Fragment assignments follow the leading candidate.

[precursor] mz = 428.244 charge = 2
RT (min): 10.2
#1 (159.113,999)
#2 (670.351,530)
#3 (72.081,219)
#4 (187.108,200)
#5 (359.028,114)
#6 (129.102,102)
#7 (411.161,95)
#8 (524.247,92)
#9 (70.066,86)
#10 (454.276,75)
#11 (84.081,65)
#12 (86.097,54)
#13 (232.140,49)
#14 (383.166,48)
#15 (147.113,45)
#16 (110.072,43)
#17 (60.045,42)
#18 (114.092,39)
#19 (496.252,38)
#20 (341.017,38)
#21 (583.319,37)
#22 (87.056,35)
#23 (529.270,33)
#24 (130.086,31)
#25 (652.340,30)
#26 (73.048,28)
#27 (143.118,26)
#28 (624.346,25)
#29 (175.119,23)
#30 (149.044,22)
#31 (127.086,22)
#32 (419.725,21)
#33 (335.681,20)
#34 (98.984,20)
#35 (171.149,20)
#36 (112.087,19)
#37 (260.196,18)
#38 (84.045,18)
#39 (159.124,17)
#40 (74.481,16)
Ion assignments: 175.119 y(1), 232.140 y(2), 529.270 y(5), 624.346 b(5), 419.725 precursor-NH3 2+, 70.066 immonium P, 84.045 immonium E-H2O, 86.097 immonium L/I, 112.087 immonium R-NH3
Ranked matches:
1) (cam)-RIPAEGR (speculative)
Precursor neutral mass: 854.473 Da

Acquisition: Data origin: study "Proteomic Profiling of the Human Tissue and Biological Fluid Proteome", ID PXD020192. The sample material stems from Homo sapiens. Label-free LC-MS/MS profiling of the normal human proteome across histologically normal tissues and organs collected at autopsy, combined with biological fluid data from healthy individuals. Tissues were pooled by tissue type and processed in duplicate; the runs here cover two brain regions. Sample conditions: material: medulla oblongata; clinical group: normal. The enzyme used for digestion was trypsin. The instrument in this experiment was Q Exactive HF; ions were fragmented by HCD.